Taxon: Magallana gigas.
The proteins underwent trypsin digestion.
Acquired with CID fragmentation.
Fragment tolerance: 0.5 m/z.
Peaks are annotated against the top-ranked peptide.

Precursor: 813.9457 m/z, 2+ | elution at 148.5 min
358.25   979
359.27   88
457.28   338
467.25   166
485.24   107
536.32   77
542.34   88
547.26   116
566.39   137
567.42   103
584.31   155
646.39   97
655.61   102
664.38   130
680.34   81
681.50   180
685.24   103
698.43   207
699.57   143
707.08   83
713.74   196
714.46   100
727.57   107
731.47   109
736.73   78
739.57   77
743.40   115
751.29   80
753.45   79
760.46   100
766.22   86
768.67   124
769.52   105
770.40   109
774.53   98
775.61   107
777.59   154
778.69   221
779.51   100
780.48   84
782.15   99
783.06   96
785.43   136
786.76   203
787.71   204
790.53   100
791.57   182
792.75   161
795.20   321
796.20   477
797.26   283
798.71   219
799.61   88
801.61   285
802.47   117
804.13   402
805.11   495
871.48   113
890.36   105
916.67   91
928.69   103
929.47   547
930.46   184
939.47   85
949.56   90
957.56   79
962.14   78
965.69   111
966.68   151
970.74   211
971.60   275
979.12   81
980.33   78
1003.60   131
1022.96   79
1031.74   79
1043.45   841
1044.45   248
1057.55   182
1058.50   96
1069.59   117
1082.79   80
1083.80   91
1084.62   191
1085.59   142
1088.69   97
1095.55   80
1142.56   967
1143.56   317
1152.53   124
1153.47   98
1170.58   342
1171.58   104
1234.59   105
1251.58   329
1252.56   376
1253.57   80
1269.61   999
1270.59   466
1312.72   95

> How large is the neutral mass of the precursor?
1625.877 Da = 2 × (m/z − 1.00728).

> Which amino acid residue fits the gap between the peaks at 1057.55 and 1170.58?
The gap amounts to 113.03; the matching residue is leucine or isoleucine (L/I) at residue mass 113.08.

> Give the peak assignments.
358.25: y3 +PNK
457.28: y4 +V
685.24: y6 +DL
929.47: y8 +PF
1043.45: y9 +N
1142.56: y10 +V
1312.72: y12 +GI
770.40: y14 2+ +LN
485.24: b5
584.31: b6 +V
698.43: b7 +N
1057.55: b10 +PFD
1170.58: b11 +L
1269.61: b12 +V
467.25: b5-H2O
680.34: b7-H2O
1152.53: b11-H2O
1251.58: b12-H2O
805.11: precursor-H2O 2+
359.27: y3 iso1
930.46: y8 iso1
1044.45: y9 iso1
1058.50: b10 iso1
1143.56: y10 iso1
1153.47: b11-H2O iso1
1171.58: b11 iso1
1270.59: b12 iso1

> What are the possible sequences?
1. SLNGIVNPFDLVPNK	secure, 99%

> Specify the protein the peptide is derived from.
Epidermal growth factor receptor substrate 15 (A0A8W8IM11), residues 189 to 203.